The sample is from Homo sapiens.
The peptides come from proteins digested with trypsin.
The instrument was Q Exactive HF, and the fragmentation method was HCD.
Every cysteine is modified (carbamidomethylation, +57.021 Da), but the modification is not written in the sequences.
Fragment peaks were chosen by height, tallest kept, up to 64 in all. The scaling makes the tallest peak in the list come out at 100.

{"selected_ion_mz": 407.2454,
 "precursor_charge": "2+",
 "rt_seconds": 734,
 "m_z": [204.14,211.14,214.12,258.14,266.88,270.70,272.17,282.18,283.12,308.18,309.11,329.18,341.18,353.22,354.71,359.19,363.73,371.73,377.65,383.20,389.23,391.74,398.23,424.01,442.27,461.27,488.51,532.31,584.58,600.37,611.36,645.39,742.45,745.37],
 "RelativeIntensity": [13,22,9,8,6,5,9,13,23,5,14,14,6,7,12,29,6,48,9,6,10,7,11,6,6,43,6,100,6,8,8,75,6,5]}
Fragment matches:
204.14 → y2
461.27 → y4
532.31 → y5
645.39 → y6
742.45 → y7
371.73 → y7²⁺
282.18 → b3
353.22 → b4
258.14 → y5-NH3²⁺
211.14 → int(PL)
329.18 → int(AGK[+72.0211])
442.27 → int(LAGK[+72.0211])
Assignment: APLAGK[+72.0211]GK, 85% or none of these, 15%
Modified residues: lactylation on K6
Molecular formula: C36H64N10O11
Calculated mass: 812.4756 Da
Precursor error: +0.8 ppm
Matched intensity: 63%
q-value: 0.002
Observed mass: 812.476 Da
Residues whose order the peaks leave open: G5-K6, G7-K8